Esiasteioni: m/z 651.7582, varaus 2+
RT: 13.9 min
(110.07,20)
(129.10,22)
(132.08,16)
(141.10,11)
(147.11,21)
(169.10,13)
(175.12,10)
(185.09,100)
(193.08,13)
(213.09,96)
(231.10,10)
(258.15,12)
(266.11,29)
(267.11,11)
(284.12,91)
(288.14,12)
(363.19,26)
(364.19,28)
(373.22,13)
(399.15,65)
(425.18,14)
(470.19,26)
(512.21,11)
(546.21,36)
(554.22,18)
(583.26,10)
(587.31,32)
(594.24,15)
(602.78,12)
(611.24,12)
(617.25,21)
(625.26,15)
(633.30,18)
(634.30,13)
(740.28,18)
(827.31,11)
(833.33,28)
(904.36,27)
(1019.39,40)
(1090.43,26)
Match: DPADASEAHESSS (high, 99%)
PTMs: none
Formula: C50H75N15O26
Theoretical neutral mass: 1301.5008 Da
Backbone bonds with an ion: 9 of 12
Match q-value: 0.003
Protein's organism: Homo sapiens
Neutral mass: 1301.502 Da
Residues the ladder does not order: S6-E7, H9-E10
Annotation: y2 = 193.08, y5 = 546.21, y6 = 617.25, y8 = 833.33, y9 = 904.36, y10 = 1019.39, y11 = 1090.43, y12²⁺ = 594.24, b2 = 213.09, b3 = 284.12, b4 = 399.15, b5 = 470.19, b10²⁺ = 512.21, b3-H2O = 266.11, a2 = 185.09, internal PA-CO = 141.10, internal PA = 169.10, internal HE = 267.11, internal SEAH = 425.18, H immonium = 110.07

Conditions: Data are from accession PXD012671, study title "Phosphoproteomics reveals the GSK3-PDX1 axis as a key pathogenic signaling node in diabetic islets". The study covers Homo sapiens and Mus musculus. Sample details: material: pancreatic islets. Digested with trypsin. MS instrument: Q Exactive | fragmentation: HCD.